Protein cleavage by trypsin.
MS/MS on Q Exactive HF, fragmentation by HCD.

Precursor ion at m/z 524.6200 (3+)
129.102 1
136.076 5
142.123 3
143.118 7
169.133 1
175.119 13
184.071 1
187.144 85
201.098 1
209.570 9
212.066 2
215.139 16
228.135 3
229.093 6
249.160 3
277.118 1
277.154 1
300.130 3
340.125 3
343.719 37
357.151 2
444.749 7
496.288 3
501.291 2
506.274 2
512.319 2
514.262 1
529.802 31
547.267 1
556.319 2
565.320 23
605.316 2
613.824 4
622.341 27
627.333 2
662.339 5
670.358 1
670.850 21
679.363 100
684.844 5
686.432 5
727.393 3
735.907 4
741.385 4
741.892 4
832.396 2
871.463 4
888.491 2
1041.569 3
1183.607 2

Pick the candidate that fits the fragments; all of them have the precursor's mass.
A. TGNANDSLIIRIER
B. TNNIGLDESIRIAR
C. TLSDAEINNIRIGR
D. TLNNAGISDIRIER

Answer: D (TLNNAGISDIRIER). Series b and y, matched ions: 4 for A, 3 for B, 5 for C and 13 for D.

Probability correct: 99%
Assignments: 175.119 [y1]; 187.144 [a2]; 201.098 [int NN-CO]; 215.139 [b2]; 228.135 [int LN]; 229.093 [int NN]; 300.130 [int NNA]; 343.719 [y5^2]; 357.151 [int NNAG]; 444.749 [y7^2]; 501.291 [y8^2]; 512.319 [int IRIE]; 514.262 [b5]; 529.802 [y9^2]; 556.319 [y4-NH3]; 565.320 [y10^2]; 613.824 [y11-NH3^2]; 622.341 [y11^2]; 670.358 [y12-H2O^2]; 670.850 [y12-NH3^2]; 679.363 [y12^2]; 686.432 [y5]; 727.393 [y13-NH3^2]; 735.907 [y13^2]; 871.463 [y7-NH3]; 888.491 [y7]; 1041.569 [y9-NH3]